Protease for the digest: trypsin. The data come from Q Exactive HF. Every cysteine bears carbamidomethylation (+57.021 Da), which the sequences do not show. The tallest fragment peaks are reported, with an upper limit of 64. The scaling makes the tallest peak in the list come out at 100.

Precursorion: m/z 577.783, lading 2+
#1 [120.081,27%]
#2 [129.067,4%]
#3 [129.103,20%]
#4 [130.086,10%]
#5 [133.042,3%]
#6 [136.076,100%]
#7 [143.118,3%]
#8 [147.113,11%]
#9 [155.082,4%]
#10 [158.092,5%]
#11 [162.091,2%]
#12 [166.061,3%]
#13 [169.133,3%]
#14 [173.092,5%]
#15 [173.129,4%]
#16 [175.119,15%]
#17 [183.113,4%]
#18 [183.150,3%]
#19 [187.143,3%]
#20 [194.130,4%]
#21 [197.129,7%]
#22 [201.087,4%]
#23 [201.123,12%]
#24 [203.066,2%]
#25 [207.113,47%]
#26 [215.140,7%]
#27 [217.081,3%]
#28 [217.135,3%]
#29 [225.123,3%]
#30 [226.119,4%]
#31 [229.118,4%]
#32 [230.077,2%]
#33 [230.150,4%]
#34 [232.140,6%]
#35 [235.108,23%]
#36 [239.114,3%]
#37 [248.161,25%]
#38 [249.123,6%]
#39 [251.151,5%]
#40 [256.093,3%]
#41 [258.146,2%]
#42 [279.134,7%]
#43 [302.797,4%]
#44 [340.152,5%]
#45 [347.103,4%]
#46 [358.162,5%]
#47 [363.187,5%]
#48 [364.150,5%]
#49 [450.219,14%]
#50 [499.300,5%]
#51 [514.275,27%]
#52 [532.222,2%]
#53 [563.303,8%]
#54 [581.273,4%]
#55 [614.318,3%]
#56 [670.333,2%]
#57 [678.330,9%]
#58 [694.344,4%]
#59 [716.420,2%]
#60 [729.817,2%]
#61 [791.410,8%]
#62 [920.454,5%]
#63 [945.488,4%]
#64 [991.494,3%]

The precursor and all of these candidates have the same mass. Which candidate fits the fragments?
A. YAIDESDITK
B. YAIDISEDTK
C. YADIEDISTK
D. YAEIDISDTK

D
Matching the b and y ions to the spectrum gives 6 for A, 6 for B, 6 for C and 11 for D.

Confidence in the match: 99%
Fragment annotation: {"129.103": "y1-H2O", "130.086": "y1-NH3", "136.076": "Imm-Y", "147.113": "y1", "173.092": "internal-AE-CO", "173.129": "internal-IS-CO", "183.113": "internal-IS-H2O", "201.087": "internal-AE", "201.123": "internal-IS", "203.066": "internal-SD", "207.113": "a2", "217.081": "internal-DT", "229.118": "internal-ID", "230.150": "y2-H2O", "235.108": "b2", "248.161": "y2", "340.152": "internal-EID-H2O", "358.162": "internal-EID", "363.187": "y3", "364.150": "b3", "450.219": "y4", "563.303": "y5", "678.330": "y6", "791.410": "y7", "920.454": "y8", "991.494": "y9"}